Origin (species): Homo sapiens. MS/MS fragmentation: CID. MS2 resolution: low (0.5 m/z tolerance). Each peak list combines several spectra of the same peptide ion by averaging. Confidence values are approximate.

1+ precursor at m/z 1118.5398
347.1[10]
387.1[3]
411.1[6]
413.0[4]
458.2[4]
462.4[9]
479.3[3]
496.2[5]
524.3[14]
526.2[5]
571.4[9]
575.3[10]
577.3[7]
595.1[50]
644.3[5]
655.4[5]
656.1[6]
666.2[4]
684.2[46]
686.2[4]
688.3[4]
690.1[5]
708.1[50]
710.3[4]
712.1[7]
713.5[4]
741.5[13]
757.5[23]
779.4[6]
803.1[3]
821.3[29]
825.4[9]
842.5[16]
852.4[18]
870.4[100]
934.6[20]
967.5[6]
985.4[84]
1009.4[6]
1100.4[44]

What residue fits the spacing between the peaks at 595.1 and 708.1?
gap=113.0; residue=leucine or isoleucine (L/I); residue mass=113.1

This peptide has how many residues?
Length: 10 residues.

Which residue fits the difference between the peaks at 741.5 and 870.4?
The gap is 128.9, which matches glutamate (E), residue mass 129.0.

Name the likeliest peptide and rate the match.
ALLLLC[Carbamidomethyl]GEDD
Estimated probability: 99%

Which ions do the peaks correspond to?
595.1,y5
708.1,y6
821.3,y7
524.3,b5
684.2,b6
741.5,b7
870.4,b8
985.4,b9
852.4,b8-H2O
967.5,b9-H2O
842.5,a8
1100.4,precursor-H2O

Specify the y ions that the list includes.
y5, y6 and y7.

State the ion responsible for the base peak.
The ion b8 accounts for m/z 870.4: the first 8 residues (ALLLLCGE), charge 1+.